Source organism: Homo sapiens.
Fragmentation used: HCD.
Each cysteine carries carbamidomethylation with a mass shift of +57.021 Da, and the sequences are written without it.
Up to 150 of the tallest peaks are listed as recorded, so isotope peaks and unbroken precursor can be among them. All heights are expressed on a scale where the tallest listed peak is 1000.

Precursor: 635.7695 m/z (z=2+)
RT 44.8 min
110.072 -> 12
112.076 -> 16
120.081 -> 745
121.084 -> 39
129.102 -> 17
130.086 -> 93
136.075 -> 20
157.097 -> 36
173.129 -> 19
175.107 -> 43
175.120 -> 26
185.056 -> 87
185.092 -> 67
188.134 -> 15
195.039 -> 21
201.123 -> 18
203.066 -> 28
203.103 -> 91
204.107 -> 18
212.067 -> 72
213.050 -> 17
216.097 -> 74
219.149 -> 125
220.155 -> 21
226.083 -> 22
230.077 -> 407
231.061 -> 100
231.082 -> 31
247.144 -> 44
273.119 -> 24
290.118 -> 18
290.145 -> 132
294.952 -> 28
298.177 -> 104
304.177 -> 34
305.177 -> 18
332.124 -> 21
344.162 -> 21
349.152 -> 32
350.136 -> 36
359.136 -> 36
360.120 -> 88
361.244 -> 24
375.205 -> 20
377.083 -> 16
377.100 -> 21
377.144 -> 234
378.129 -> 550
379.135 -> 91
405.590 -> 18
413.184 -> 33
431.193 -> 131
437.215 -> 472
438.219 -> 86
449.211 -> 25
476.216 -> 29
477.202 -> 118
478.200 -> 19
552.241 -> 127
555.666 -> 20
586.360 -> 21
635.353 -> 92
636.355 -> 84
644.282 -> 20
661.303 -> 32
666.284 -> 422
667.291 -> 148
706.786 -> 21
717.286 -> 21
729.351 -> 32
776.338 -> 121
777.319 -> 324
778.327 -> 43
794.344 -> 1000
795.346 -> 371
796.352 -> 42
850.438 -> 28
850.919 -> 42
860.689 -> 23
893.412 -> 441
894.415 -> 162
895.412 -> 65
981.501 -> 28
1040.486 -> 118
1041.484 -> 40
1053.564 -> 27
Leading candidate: DN[+0.9840]FVQNDFRD
Est. probability: 95%
Mods: deamidation on N2
Error: -1.4 ppm
Cleavages seen: 7 of 9
Protein's organism: Homo sapiens
Neutral mass: 1269.524 Da
Peak assignments: imm. F 120.081; imm. F iso1 121.084; a2+ 203.066; b2-H2O+ 213.050; int. FV-CO 219.149; int. FV-CO iso1 220.155; int. ND 230.077; b2+ 231.061; int. ND iso1 231.082; int. FV 247.144; y2-NH3+ 273.119; y2+ 290.145; int. FR 304.177; a3+ 350.136; b3-H2O+ 360.120; int. FVQ 375.205; int. NDF 377.144; b3+ 378.129; b3+ iso1 379.135; y3+ 437.215; y3+ iso1 438.219; b4+ 477.202; b4+ iso1 478.200; y4+ 552.241; y5+ 666.284; y5+ iso1 667.291; y6-H2O+ 776.338; y6-NH3+ 777.319; y6-NH3+ iso1 778.327; y6+ 794.344; y6+ iso1 795.346; y6+ iso2 796.352; y7+ 893.412; y7+ iso1 894.415; y7+ iso2 895.412; y8+ 1040.486; y8+ iso1 1041.484